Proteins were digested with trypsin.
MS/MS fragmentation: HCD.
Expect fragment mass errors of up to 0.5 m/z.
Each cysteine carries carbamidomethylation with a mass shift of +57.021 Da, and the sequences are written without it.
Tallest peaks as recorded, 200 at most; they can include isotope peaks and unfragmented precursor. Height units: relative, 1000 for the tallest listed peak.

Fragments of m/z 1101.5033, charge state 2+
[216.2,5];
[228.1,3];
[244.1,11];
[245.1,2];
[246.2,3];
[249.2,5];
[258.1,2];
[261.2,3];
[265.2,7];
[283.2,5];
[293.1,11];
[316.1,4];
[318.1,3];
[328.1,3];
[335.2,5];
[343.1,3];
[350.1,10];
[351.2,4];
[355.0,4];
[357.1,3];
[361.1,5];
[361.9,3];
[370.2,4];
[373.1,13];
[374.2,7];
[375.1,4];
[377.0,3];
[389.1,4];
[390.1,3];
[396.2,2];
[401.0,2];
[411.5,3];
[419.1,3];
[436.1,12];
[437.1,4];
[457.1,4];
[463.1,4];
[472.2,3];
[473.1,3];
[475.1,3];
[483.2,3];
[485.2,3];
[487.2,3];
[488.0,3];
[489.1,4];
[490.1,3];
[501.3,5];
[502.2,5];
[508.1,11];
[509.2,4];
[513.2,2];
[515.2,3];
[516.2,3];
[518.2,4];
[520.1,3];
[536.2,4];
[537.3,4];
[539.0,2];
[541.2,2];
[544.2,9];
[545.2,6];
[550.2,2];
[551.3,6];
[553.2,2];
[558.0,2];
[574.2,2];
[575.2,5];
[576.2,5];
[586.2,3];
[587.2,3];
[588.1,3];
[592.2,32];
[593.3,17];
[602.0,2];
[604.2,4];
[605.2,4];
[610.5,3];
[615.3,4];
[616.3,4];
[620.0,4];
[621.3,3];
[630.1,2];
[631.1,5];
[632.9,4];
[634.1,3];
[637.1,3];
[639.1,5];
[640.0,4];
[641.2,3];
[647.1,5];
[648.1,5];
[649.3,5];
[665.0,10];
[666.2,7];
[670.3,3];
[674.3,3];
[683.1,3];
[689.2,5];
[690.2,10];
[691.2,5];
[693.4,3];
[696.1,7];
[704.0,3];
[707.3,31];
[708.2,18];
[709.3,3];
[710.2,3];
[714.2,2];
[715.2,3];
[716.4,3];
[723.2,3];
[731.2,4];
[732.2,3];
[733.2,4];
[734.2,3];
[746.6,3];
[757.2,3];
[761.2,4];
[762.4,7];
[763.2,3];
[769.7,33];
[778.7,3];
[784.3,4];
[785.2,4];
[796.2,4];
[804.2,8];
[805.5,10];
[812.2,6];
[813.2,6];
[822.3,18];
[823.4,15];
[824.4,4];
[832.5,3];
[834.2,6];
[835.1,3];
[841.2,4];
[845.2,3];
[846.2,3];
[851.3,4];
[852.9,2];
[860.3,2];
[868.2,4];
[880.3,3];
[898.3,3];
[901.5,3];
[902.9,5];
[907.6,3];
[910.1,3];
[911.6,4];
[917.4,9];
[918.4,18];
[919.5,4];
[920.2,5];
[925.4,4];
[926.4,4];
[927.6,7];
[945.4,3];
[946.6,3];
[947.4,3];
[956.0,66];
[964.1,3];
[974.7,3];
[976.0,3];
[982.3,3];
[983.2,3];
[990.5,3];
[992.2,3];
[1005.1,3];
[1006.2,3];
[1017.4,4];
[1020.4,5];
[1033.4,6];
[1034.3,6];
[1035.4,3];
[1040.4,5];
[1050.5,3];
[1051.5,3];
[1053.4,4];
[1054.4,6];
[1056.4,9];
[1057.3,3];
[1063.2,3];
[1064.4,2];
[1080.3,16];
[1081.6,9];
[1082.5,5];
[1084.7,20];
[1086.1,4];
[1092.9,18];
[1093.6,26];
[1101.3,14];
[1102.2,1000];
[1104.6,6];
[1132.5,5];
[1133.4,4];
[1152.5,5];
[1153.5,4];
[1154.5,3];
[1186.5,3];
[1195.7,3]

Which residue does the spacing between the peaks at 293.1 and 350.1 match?
Spacing 57.0 -> glycine (G), residue mass 57.0.

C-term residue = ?
Arginine, symbol R.

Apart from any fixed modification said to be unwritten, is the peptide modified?
No, there is none to report.

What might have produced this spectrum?
#1 YEGWEFLGAVLDDDRTCR	confident

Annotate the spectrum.
y3 436.1
y4 592.2
y5 707.3
y6 822.3
y8 1050.5
y13++ 769.7
b2 293.1
b3 350.1
b4 536.2
b5 665.0
b6 812.2
b9 1053.4
b10 1152.5
y5-NH3 690.2
y6-H2O 804.2
y8-NH3 1033.4
b4-H2O 518.2
a2 265.2
a4 508.1
a6 784.3
y3 isotope 437.1
y5-NH3 isotope 691.2
y5 isotope 708.2
b10 isotope 1153.5

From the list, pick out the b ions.
b2, b3, b4, b5, b6, b9 and b10.

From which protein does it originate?
Succinate dehydrogenase flavoprotein subunit (sdhA, P08065), residues 155 to 172.